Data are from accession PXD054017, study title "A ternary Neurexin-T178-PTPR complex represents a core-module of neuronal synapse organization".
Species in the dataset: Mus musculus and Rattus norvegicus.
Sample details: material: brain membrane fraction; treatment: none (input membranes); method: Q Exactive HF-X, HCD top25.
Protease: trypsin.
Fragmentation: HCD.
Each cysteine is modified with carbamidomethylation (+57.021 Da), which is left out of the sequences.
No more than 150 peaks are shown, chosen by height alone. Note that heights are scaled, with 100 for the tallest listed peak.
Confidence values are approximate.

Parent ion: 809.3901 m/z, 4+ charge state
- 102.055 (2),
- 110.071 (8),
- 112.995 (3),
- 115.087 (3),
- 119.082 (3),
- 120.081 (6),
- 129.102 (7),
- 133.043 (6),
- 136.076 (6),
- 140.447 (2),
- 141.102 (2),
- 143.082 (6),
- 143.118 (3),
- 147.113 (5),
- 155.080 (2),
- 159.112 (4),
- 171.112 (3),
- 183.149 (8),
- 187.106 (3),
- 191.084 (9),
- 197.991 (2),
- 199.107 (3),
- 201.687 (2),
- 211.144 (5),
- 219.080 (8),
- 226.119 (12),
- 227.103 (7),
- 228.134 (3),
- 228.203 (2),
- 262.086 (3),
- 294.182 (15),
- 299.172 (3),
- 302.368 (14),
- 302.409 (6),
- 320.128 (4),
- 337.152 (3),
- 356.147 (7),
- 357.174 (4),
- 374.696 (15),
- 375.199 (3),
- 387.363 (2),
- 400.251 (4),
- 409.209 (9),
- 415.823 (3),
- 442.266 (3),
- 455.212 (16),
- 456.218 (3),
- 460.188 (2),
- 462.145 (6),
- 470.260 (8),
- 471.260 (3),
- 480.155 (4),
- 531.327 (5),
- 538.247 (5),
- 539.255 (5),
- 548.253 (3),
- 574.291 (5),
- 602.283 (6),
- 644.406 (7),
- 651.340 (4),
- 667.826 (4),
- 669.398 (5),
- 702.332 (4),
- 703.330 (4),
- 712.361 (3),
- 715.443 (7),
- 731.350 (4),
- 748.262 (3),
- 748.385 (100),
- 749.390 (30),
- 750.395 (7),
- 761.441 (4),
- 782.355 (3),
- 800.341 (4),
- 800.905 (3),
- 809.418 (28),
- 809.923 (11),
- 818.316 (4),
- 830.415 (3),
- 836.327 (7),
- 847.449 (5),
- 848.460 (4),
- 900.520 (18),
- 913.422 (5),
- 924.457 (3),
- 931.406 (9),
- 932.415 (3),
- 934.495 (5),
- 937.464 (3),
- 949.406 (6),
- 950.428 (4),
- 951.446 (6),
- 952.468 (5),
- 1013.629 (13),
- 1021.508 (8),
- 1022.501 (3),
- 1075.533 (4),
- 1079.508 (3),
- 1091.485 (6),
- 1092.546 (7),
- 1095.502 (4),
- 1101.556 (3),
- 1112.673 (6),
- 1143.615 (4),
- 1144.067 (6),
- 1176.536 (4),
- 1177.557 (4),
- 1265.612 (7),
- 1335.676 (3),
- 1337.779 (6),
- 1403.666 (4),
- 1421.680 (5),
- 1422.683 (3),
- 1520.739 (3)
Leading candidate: SMTCPTTGIPEEMLTHIGSVASSVPLEDFK [99%]
Mods: only the fixed ones; Elemental formula: C139H224N34O48S3; Explained intensity: 57%; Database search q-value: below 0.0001; Protein: 2-oxoglutarate dehydrogenase-like, mitochondrial (Ogdhl, E9Q7L0); Organism: Mus musculus; Neutral mass: 3233.531 Da; Order not fixed by the main ion series: S1-M2, P5-G8, P10-I17, G18-V20
Peak assignments: {"102.055": "immonium E", "110.071": "immonium H", "120.081": "immonium F", "129.102": "y1-H2O", "133.043": "immonium C(cam)", "143.118": "internal GI-CO", "147.113": "y1", "159.112": "internal SV-CO", "171.112": "internal GI", "183.149": "internal IP-CO", "187.106": "internal SV", "191.084": "a2", "199.107": "internal PT", "211.144": "internal IP", "219.080": "b2", "227.103": "internal PE", "262.086": "internal TC", "294.182": "y2", "320.128": "b3", "356.147": "internal PEE", "357.174": "internal PTTG", "374.696": "y6^2", "375.199": "y6^2 M+1", "409.209": "y3", "455.212": "internal PLED", "456.218": "internal PLED M+1", "460.188": "internal TCPT", "462.145": "b4-H2O", "470.260": "internal PTTGI", "471.260": "internal PTTGI M+1", "480.155": "b4", "538.247": "y4", "602.283": "internal PLEDF", "651.340": "y5", "731.350": "y6-NH3", "748.385": "y6", "749.390": "y6 M+1", "750.395": "y6 M+2", "818.316": "b8-H2O", "830.415": "y7-NH3", "836.327": "b8", "847.449": "y7", "848.460": "y7 M+1", "931.406": "b9-H2O", "932.415": "b9-H2O M+1", "934.495": "y8", "949.406": "b9", "950.428": "b17^2", "1021.508": "y9", "1022.501": "y9 M+1", "1075.533": "y10-NH3", "1092.546": "y10", "1335.676": "y13"}